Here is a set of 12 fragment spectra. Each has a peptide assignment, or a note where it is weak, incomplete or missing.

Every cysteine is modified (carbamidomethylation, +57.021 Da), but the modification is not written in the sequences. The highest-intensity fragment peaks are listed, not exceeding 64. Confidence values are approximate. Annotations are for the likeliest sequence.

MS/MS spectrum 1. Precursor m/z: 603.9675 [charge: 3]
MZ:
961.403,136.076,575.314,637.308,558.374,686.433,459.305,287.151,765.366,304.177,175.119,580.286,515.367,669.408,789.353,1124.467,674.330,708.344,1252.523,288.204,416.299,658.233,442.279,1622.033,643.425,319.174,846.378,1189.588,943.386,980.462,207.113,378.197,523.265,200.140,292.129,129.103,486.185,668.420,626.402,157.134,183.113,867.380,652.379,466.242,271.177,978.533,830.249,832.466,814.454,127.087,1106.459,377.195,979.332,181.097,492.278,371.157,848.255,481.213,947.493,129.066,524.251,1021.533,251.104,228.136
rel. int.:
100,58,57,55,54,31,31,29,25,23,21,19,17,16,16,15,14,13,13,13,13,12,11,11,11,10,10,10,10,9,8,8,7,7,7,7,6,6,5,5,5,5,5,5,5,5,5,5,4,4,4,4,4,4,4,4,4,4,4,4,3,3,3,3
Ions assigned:
ion	m/z
Imm-Y	136.076
y1	175.119
internal QV-CO	200.140
internal QV	228.136
y2-NH3	271.177
b2-NH3	287.151
y2	288.204
internal YQ	292.129
b2	304.177
internal PGTD	371.157
y3-NH3	442.279
y3	459.305
internal PGTDD	486.185
y4	558.374
y5-NH3	669.408
b6	674.330
y5	686.433
b7	789.353
y6-NH3	832.466
b8	846.378
b9-H2O	943.386
y7-NH3	947.493
b9	961.403
b10-H2O	1106.459
b10	1124.467
b11	1252.523
Possible peptides:
#1 FRPGTDDGDYQVK(carb)LR (confidence 90%)
Calculated monoisotopic mass: 1808.8806 Da
Precursor error: +0.1 ppm

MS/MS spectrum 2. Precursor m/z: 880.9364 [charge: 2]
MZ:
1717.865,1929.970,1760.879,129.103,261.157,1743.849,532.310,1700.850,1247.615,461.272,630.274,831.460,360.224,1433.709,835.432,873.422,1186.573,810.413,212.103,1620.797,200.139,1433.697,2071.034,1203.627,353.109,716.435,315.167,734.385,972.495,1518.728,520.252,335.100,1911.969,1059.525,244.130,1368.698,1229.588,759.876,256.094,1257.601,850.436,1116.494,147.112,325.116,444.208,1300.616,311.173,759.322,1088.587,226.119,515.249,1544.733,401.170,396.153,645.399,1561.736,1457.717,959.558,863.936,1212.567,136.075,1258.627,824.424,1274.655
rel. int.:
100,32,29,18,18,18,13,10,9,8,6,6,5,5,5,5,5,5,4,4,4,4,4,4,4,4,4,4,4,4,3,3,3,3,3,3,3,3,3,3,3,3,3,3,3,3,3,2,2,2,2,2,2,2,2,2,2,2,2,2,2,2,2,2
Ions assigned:
ion	m/z
y1-H2O	129.103
y1	147.112
b2	200.139
y2-NH3	244.130
y2	261.157
b3	315.167
y3	360.224
b4	444.208
y4	461.272
b5	515.249
y5	532.310
b6	630.274
y6	645.399
y7	716.435
b7	759.322
y8	831.460
b10	1116.494
b11-NH3	1212.567
b11	1229.588
b12	1300.616
y14-NH3	1544.733
y14	1561.736
prec	1760.879
Possible peptides:
#1 AKDEADEK(carb)DAIATVNK (confidence 85%)
#2 something else (confidence 15%)
Calculated monoisotopic mass: 1759.8588 Da
Precursor error: -0.3 ppm
Source protein: 30S ribosomal protein S1 (rpsA, A0A144M1H7)

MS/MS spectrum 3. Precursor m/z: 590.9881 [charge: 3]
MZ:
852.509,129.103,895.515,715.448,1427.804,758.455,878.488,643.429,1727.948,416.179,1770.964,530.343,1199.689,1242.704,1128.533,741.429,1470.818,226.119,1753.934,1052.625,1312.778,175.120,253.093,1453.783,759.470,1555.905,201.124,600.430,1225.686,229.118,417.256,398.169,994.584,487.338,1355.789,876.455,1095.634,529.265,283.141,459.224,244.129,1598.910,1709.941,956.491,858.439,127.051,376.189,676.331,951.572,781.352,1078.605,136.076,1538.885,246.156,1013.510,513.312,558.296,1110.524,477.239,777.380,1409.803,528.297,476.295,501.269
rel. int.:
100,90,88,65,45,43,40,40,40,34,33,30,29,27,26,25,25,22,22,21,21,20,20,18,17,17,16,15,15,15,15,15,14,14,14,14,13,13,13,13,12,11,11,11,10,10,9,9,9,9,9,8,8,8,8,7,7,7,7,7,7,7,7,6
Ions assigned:
ion	m/z
y1	175.120
internal TV	201.124
internal DI	229.118
internal DK	244.129
y2	246.156
internal HD	253.093
b3-H2O	283.141
internal DIF	376.189
b4-H2O	398.169
b4	416.179
y3	417.256
internal DIFT	477.239
a5	501.269
y4-NH3	513.312
b5	529.265
y4	530.343
y5	643.429
b6	676.331
y6-NH3	741.429
y6	758.455
y6 isotope	759.470
b7	777.380
b8-H2O	858.439
b8	876.455
y7-NH3	878.488
y7	895.515
y8	994.584
b9	1013.510
y9-NH3	1078.605
y9	1095.634
b10-H2O	1110.524
b10	1128.533
y10-NH3	1225.686
y10	1242.704
y11	1355.789
y12-NH3	1453.783
y12	1470.818
y13	1598.910
prec	1770.964
Possible peptides:
#1 GDKDIFTVHDILK(carb)AR (confidence 90%)
Calculated monoisotopic mass: 1769.9424 Da
Precursor error: +0.0 ppm

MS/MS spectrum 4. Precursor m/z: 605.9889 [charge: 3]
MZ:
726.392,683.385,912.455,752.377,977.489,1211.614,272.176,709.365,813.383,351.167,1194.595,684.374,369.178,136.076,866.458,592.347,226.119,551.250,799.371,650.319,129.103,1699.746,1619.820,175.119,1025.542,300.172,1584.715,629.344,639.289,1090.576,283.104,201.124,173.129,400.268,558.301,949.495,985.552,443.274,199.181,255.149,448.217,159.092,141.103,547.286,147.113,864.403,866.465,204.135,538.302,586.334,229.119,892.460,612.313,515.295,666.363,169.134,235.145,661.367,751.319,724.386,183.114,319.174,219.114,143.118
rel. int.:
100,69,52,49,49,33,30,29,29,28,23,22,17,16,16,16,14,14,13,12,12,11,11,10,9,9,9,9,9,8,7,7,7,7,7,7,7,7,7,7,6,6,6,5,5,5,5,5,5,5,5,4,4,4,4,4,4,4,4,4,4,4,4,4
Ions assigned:
ion	m/z
y1	175.119
a2	199.181
y2-NH3	255.149
y2	272.176
y3	443.274
y4	558.301
b5	592.347
y5-NH3	612.313
y5	629.344
y6-NH3	709.365
a6	724.386
y6	726.392
b6	752.377
a8	949.495
b8	977.489
b9	1090.576
Possible peptides:
#1 ILEHVCPQIPADK(carb)PR (confidence 90%)
Calculated monoisotopic mass: 1814.9461 Da
Precursor error: -0.7 ppm
Source protein: Queuine tRNA-ribosyltransferase (tgt, A0AB37VPG9)

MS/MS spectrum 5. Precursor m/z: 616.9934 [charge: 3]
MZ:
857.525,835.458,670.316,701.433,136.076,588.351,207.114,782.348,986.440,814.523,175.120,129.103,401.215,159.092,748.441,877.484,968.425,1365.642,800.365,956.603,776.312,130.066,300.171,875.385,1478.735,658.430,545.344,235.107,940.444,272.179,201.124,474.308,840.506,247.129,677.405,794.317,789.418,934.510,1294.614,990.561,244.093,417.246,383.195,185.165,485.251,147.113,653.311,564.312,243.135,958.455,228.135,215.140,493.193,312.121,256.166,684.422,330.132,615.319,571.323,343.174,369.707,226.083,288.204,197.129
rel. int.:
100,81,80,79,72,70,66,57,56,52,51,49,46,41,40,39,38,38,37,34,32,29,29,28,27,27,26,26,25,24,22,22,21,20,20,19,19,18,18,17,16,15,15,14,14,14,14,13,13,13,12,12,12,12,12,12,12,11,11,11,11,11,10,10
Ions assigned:
ion	m/z
y1-H2O	129.103
Imm-Y	136.076
y1	147.113
a2	207.114
b2	235.107
internal VVG	256.166
internal EEA-H2O	312.121
internal EEA	330.132
internal NGK(carb)	343.174
y4	474.308
b4	493.193
y5-NH3	571.323
y5	588.351
y6-NH3	684.422
y6	701.433
b7-H2O	776.312
b7	794.317
y8-NH3	840.506
y8	857.525
b8-H2O	875.385
y9	956.603
Possible peptides:
#1 AYEEAETVVGVINGK(carb)VK (confidence 90%)
Calculated monoisotopic mass: 1847.9629 Da
Precursor error: -2.4 ppm
Source protein: 30S ribosomal protein S1 (rpsA, A0A144M1H7)

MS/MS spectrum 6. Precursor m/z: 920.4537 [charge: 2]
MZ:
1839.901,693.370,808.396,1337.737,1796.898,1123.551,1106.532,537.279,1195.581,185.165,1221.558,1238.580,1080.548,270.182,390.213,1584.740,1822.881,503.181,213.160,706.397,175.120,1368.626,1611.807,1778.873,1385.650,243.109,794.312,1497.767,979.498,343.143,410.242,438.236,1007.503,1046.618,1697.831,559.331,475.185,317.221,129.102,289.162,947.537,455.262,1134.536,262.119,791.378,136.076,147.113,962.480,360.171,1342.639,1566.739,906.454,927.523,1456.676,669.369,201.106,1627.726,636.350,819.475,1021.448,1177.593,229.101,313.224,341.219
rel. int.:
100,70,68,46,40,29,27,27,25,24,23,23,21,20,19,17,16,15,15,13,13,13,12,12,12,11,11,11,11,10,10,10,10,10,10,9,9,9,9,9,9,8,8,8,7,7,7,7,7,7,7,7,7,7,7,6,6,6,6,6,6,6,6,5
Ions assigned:
ion	m/z
y1-H2O	129.102
y1	147.113
a2	201.106
b2	229.101
y3	317.221
b3	343.143
a4	475.185
b4	503.181
y5	559.331
y12^2+	669.369
y6	706.397
b7	794.312
y7	819.475
y8	947.537
b9	1021.448
y9	1046.618
a10	1106.532
b10	1134.536
y12	1337.737
y13	1497.767
y14	1611.807
prec	1839.901
Possible peptides:
#1 PMNCPGHVQIFNQGLK (confidence 99%)
Calculated monoisotopic mass: 1838.8920 Da
Precursor error: +0.5 ppm

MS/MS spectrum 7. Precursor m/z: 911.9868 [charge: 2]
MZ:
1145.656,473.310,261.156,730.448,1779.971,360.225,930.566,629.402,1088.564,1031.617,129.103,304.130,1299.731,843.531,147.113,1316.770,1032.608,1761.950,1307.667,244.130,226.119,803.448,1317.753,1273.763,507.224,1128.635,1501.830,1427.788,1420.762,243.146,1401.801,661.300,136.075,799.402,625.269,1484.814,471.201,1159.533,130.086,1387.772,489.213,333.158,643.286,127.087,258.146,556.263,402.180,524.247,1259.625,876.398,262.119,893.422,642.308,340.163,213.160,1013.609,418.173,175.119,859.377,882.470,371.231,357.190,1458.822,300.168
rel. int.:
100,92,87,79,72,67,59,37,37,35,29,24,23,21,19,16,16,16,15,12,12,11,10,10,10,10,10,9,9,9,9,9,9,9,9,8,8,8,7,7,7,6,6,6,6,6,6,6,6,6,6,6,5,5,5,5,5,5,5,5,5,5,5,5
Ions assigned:
ion	m/z
y1-H2O	129.103
y1-NH3	130.086
y1	147.113
internal VI	213.160
y2-H2O	243.146
y2-NH3	244.130
internal TGV	258.146
y2	261.156
internal FGG	262.119
internal GAK(carb)	300.168
b3-H2O	304.130
internal FGGA	333.158
internal AK(carb)N	357.190
y3	360.225
internal ITGV	371.231
b5-H2O	418.173
y4	473.310
b6-H2O	489.213
b6	507.224
y6	629.402
b7-NH3	661.300
y7	730.448
y8	843.531
b9-NH3	876.398
b9	893.422
y9	930.566
y10-H2O	1013.609
y10	1031.617
y10 isotope	1032.608
y11-NH3	1128.635
y11	1145.656
y12-NH3	1299.731
y12	1316.770
y12 isotope	1317.753
y14-NH3	1427.788
y15-NH3	1484.814
y15	1501.830
Possible peptides:
#1 SSFGGAK(carb)NTSITGVIVNK (confidence 90%)
Calculated monoisotopic mass: 1821.9585 Da
Precursor error: +0.3 ppm
Source protein: Phosphate acetyltransferase (TUM16652_16540, A0ABD0BNG4)

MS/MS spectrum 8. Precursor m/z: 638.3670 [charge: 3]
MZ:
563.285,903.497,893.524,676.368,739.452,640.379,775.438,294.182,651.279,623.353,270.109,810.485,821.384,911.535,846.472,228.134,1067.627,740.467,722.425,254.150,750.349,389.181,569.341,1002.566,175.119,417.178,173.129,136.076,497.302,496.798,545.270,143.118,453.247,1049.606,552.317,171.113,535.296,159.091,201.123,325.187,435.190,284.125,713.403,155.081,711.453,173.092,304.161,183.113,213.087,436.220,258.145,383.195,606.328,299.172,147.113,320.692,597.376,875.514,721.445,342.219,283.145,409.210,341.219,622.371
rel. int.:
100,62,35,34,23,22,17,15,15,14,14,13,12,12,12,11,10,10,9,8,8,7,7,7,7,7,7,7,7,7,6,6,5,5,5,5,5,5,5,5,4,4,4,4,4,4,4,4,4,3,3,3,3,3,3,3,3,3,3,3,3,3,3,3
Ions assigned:
ion	m/z
internal GL-CO	143.118
y1	147.113
internal PG	155.081
internal GL	171.113
internal AT	173.092
internal TV-CO	173.129
internal TV-H2O	183.113
internal TV	201.123
internal VGA	228.134
internal TVG	258.145
internal PGD	270.109
y2	294.182
b6^2+	320.692
internal VAVA	341.219
internal LPGD	383.195
y3	409.210
internal PGDF	417.178
b4-NH3	453.247
b10-H2O^2+	496.798
b10-H2O^2+ isotope	497.302
y5-H2O	545.270
y11^2+	552.317
y5	563.285
b5	569.341
b6-H2O	622.371
b6-NH3	623.353
b6	640.379
y6	676.368
a7	711.453
b7-H2O	721.445
b7	739.452
b7 isotope	740.467
y7	775.438
b8	810.485
y8	846.472
b9-H2O	893.524
y9	903.497
b9	911.535
y10	1002.566
b11-H2O	1049.606
b11	1067.627
Possible peptides:
#1 (carb)-QGLKVAVATVGAVLPGDFK (confidence 65%)
#2 QGLK(carb)VAVATVGAVLPGDFK (confidence 20%)
#3 something else (confidence 15%)
Source protein: Phenylalanine--tRNA ligase beta subunit (pheT, A0A4Q2E862)

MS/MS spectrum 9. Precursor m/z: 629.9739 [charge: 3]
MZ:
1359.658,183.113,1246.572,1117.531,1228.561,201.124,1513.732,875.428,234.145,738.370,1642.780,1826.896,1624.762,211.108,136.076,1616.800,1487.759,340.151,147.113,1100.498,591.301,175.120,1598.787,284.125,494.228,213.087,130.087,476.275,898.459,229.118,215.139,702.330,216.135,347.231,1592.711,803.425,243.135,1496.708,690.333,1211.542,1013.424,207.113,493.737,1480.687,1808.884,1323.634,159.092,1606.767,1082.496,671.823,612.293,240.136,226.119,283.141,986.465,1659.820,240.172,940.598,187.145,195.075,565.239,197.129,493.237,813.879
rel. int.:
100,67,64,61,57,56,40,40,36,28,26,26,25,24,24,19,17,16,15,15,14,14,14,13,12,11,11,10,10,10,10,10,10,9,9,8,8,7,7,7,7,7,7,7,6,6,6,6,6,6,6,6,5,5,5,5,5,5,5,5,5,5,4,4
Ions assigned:
ion	m/z
y1-NH3	130.087
y1	147.113
a2	201.124
b2-H2O	211.108
internal LE-CO	215.139
y2-H2O	216.135
b2	229.118
y2	234.145
internal LE	243.135
b3-H2O	340.151
y3	347.231
y4	476.275
y8-H2O^2+	493.237
y8-NH3^2+	493.737
y5	591.301
y11-NH3^2+	671.823
y6	738.370
y7	875.428
y8-NH3	986.465
y9-NH3	1100.498
y9	1117.531
y10-H2O	1228.561
y10	1246.572
y11	1359.658
y12-NH3	1513.732
y13-NH3	1642.780
Possible peptides:
#1 EVEK(carb)LENQHFDEISK (confidence 90%)
Calculated monoisotopic mass: 1886.9010 Da
Precursor error: -0.6 ppm

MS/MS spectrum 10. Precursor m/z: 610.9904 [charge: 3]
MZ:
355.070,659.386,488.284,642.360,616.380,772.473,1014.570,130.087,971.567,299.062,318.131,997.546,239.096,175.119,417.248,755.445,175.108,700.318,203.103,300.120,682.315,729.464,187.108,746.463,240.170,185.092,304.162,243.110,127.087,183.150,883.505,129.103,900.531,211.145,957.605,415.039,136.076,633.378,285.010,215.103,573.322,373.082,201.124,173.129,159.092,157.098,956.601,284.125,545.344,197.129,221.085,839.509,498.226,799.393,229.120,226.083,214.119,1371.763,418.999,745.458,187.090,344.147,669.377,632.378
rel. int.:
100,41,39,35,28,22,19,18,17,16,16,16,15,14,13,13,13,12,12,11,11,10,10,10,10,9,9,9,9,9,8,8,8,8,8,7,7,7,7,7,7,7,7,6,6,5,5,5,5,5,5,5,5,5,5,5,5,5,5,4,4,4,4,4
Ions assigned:
ion	m/z
internal TV-CO	173.129
a2	175.108
y1	175.119
b2-H2O	185.092
internal DV-CO	187.108
internal TV	201.124
b2	203.103
internal VN	214.119
internal DV	215.103
internal VE	229.120
internal NQ	243.110
b3-H2O	300.120
y2	304.162
b3	318.131
internal DVE	344.147
y3	417.248
y4	488.284
y5-NH3	642.360
y5	659.386
b7-H2O	700.318
y6-NH3	755.445
y6	772.473
b8-H2O	799.393
y7-NH3	883.505
y7	900.531
y8-NH3	997.546
y8	1014.570
Possible peptides:
#1 TTDVEATVNQIK(carb)ALER (confidence 90%)
Calculated monoisotopic mass: 1829.9483 Da
Precursor error: +0.6 ppm
Source protein: 4-hydroxy-3-methylbut-2-en-1-yl diphosphate synthase (flavodoxin) (ispG, A0AB37VL65)

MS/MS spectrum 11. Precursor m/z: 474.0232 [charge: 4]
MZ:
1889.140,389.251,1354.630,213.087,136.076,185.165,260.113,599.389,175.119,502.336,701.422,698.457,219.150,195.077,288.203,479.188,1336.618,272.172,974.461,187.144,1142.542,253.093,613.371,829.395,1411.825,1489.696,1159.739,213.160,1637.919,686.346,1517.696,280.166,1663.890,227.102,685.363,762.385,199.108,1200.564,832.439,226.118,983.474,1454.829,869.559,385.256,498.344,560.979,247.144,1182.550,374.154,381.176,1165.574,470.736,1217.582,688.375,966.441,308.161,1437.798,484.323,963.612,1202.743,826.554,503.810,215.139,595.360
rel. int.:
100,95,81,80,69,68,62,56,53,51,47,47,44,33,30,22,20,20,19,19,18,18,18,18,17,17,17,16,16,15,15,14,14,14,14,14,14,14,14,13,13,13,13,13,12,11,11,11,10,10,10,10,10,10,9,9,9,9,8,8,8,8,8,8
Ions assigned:
ion	m/z
y1	175.119
a2	185.165
b2	213.160
y2	272.172
y3	385.256
internal PEHD	479.188
y4	498.344
y8^2+	503.810
y14^3+	560.979
y5	599.389
y6	698.457
y7	869.559
y10	1202.743
y12-NH3	1437.798
y12	1454.829
y14-NH3	1663.890
Possible peptides:
#1 LVPEHDPVHK(carb)VTIIPR (confidence 65%)
#2 (carb)-LVPEHDPVHKVTIIPR (confidence 15%)
#3 something else (confidence 20%)

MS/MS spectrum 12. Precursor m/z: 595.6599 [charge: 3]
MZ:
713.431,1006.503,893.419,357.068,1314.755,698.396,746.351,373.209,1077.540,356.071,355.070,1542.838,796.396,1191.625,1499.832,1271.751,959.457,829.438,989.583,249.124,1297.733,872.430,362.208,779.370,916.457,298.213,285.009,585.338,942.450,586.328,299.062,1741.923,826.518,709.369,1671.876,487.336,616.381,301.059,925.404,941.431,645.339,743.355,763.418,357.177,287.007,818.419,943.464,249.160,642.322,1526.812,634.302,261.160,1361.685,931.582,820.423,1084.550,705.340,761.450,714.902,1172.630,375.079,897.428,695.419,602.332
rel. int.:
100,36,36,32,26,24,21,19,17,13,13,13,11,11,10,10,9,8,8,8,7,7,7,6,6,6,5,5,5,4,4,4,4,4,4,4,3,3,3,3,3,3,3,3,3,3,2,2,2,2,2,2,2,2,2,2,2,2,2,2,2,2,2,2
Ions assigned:
ion	m/z
b3	357.177
y4	487.336
internal PGK(carb)YI	602.332
y5	616.381
y6-H2O	695.419
y6	713.431
y12^2+	714.902
y13-NH3^2+	763.418
b7-NH3	779.370
b7	796.396
y7	826.518
b8	959.457
y8	989.583
y11-NH3	1297.733
y11	1314.755
y13	1542.838
y14	1671.876
Possible peptides:
#1 LENNPGK(carb)YIPEALRK (confidence 80%)
#2 something else (confidence 20%)

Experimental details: Species of origin: Enterobacter cloacae. The digest was prepared with trypsin. Measured on Q Exactive Plus. The software merged each recognised isotope cluster into one peak at charge 1.